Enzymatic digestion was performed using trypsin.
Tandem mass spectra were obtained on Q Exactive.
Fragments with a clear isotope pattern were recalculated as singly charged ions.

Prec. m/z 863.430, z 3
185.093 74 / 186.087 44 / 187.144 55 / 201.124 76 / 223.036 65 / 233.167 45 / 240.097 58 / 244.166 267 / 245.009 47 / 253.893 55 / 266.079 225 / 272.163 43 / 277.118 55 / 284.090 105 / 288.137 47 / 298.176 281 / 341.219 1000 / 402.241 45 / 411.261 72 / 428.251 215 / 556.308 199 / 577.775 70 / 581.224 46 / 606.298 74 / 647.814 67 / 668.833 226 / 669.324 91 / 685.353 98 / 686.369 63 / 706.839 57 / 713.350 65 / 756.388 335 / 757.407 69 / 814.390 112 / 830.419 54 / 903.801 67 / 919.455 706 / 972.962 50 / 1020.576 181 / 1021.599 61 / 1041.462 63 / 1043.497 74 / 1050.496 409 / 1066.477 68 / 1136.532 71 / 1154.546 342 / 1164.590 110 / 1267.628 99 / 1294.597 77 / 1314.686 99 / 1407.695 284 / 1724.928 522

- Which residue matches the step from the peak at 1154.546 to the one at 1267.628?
  Subtraction gives 113.082, which matches the residue mass of leucine or isoleucine (L/I) (113.084).

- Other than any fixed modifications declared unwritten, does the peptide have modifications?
  None.

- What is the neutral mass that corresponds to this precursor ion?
  2587.268 Da, where the mass equals 3 times (m/z − 1.00728).

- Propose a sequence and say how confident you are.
  - EFLDLGHNDLISALMYAEGASPPK (prob. 0.99)

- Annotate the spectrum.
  {"internal SP": 185.093, "internal IS": 201.124, "y(2)": 244.166, "internal ISA": 272.163, "b(2)": 277.118, "y(3)": 341.219, "y(4)": 428.251, "y(6)": 556.308, "b(10)++": 577.775, "b(12)-H2O++": 668.833, "b(12)-NH3++": 669.324, "y(7)": 685.353, "b(13)++": 713.350, "y(8)": 756.388, "y(9)": 919.455, "b(9)": 1041.462, "y(10)": 1050.496, "b(10)-H2O": 1136.532, "b(10)": 1154.546, "b(11)": 1267.628, "b(13)-H2O": 1407.695}